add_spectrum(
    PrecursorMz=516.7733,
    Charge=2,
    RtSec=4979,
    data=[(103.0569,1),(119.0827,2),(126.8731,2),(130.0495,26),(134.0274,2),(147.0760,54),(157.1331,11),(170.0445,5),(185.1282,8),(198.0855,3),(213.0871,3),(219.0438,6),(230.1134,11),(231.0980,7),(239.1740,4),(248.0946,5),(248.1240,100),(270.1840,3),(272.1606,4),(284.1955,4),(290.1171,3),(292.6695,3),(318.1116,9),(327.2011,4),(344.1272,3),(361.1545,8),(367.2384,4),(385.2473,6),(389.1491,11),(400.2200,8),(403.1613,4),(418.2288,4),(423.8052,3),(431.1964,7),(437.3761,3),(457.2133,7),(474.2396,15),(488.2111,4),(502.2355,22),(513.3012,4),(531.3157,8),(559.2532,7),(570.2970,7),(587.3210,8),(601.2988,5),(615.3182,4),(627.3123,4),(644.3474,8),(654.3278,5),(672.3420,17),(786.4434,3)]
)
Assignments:
147.0760  y1
248.1240  y2
418.2288  y4
531.3157  y5
185.1282  b2
403.1613  b4
502.2355  b5
615.3182  b6
672.3420  b7
130.0495  y1-NH3
230.1134  y2-H2O
231.0980  y2-NH3
400.2200  y4-H2O
513.3012  y5-H2O
654.3278  b7-H2O
157.1331  a2
474.2396  a5
587.3210  a6
644.3474  a7
219.0438  int C[+58.0055]G
272.1606  int GIT
284.1955  int IGI
318.1116  int C[+58.0055]GV
327.2011  int GVIG
385.2473  int IGIT
389.1491  int AC[+58.0055]GV
431.1964  int C[+58.0055]GVI
Possible sequences:
1. LAC[+58.0055]GVIGITQ, very strong
Modified residues: carboxymethylation on C3
Molecular formula: C44H77N11O15S
Monoisotopic mass: 1031.5321 Da
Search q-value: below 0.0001
Protein's organism: Sus scrofa
Order taken from the database: L1-A2, C3-G4

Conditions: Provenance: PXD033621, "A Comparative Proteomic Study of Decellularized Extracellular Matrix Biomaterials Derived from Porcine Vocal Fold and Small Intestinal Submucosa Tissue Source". The sample is from Sus scrofa. Recorded for this sample: material: vocal fold; treatment: native (not decellularized). The digest was prepared with trypsin. Analysis was carried out on Orbitrap Fusion.